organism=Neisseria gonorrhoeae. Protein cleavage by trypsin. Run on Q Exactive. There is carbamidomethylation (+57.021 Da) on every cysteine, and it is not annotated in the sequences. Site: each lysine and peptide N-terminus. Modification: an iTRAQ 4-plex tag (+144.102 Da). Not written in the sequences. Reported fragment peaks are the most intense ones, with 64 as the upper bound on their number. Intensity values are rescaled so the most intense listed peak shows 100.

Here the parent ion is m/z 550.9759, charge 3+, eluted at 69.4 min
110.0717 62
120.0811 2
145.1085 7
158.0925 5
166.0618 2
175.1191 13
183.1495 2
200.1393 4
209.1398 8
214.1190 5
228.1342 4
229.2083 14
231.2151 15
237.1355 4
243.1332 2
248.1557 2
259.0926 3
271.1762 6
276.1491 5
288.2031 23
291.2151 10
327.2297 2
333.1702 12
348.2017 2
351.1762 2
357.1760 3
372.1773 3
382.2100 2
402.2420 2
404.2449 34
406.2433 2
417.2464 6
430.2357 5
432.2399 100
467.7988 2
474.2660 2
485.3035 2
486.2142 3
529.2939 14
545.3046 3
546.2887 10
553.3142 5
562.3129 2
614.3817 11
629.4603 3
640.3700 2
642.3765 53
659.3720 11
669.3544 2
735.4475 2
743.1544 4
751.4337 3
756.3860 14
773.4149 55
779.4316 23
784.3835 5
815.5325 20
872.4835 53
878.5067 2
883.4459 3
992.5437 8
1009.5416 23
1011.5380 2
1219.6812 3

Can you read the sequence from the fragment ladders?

The uncharged mass of the precursor at m/z 550.9759 (3+) is 1649.906 Da.

The y-ion series, read from the C-terminus, with a start of 19.018 (water plus a proton):
y1 175.1191: +156.1013 = R
y2 288.2031: +113.0840 = L/I
y3 417.2464: +129.0433 = E
y4 546.2887: +129.0423 = E
y5 659.3720: +113.0833 = L/I
y6 773.4149: +114.0429 = N
y7 872.4835: +99.0686 = V
y8 1009.5416: +137.0581 = H
y10 1219.6812: +210.1396 = tentatively L/I + P, order unknown
Delta mass, final y ion to intact peptide (MH+): 431.23 = tentatively M + R, or T + W, after taking off the terminal +144.10, order unknown

Stepping through the b ions from the N-terminus, beginning from a proton (1.007):
b1 276.1491: +275.1418 = M with the terminal +144.10
b2 333.1702: +57.0211 = G
b3 432.2399: +99.0697 = V
b4 529.2939: +97.0540 = P
b5 642.3765: +113.0826 = L/I
b6 779.4316: +137.0551 = H
b7 878.5067: +99.0751 = V
b8 992.5437: +114.0370 = N

Peptide match MGVPIHVNIEEIR; calc. mass 1649.904 Da. The masses do not tell L from I, so that choice is not read from the ladders.

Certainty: near certain, 99%
Fragment ions: b(3) (432.2399) | imm(H) (110.0717) | y(6) (773.4149) | b(5) (642.3765) | y(7) (872.4835) | a(3) (404.2449) | y(8) (1009.5416) | b(6) (779.4316) | y(2) (288.2031) | y(6)-NH3 (756.3860) | b(4) (529.2939) | y(1) (175.1191) | b(2) (333.1702) | a(5) (614.3817) | y(5) (659.3720) | y(4) (546.2887) | b(8) (992.5437) | internal-HV-CO (209.1398) | whole tag (145.1085) | y(3) (417.2464) | y(2)-NH3 (271.1762) | y(1)-NH3 (158.0925) | b(9) 2+ (553.3142) | b(1) (276.1491) | internal-VN (214.1190) | internal-HV (237.1355) | internal-NI-CO (200.1393) | internal-NI (228.1342) | internal-EE (259.0926) | internal-NIE (357.1760) | y(10) (1219.6812) | prec-NH3 3+ (545.3046) | internal-IEE (372.1773) | b(7) (878.5067) | internal-IE (243.1332) | internal-PIH (348.2017) | internal-HVN (351.1762) | a(1) (248.1557)